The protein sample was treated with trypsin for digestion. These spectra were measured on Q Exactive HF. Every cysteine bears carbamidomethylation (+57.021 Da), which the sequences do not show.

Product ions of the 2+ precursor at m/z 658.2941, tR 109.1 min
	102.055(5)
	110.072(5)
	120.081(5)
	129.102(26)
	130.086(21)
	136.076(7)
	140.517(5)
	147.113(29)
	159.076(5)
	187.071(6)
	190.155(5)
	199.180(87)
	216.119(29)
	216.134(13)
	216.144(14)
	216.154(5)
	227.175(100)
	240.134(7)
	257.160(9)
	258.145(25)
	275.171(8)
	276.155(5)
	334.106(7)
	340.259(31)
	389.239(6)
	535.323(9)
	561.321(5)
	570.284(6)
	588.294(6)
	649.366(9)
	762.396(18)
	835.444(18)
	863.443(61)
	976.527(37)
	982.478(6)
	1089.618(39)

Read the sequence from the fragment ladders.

Converting the precursor at m/z 658.2941 (2+) to neutral mass gives 1314.574 Da.

The y ladder begins at 19.018 (water plus a proton) and is read from the C-terminus:
y1 147.113: +128.095 = K
y2 275.171: +128.058 = Q
y4 535.323: +260.152 = a gap (could be F + L/I, in either order)
y5 649.366: +114.043 = N
y6 835.444: +186.078 = W
y7 982.478: +147.034 = M(+15.99)
What remains between the final y ion and the whole peptide (MH+)? 333.10 = a gap (could be M(+15.99) + W, in either order)

The b-ion series, read from the N-terminus, with a start of 1.007 (one proton):
b? 187.071: +186.064 = a gap (could be W, or A + D, or E + G, in either order)
b? 334.106: +147.035 = M(+15.99)

These steps get as far as (186.064 Da)M(ox)M(ox)WN(260.152 Da)QK, leaving the gaps open.

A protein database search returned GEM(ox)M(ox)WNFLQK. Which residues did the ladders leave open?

186.064 Da is GE, whose residues add up to 186.064.
260.152 Da is FL, whose residues add up to 260.152.
The whole peptide comes to 1314.574 Da, against 1314.574 measured.

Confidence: high
Peak identities: imm(E) at 102.055, imm(F) at 120.081, y1-H2O at 129.102, y1-NH3 at 130.086, y1 at 147.113, a2 at 159.076, b2 at 187.071, y2-H2O at 257.160, y2-NH3 at 258.145, y2 at 275.171, b3 at 334.106, y4 at 535.323, y5 at 649.366, y6 at 835.444, y7 at 982.478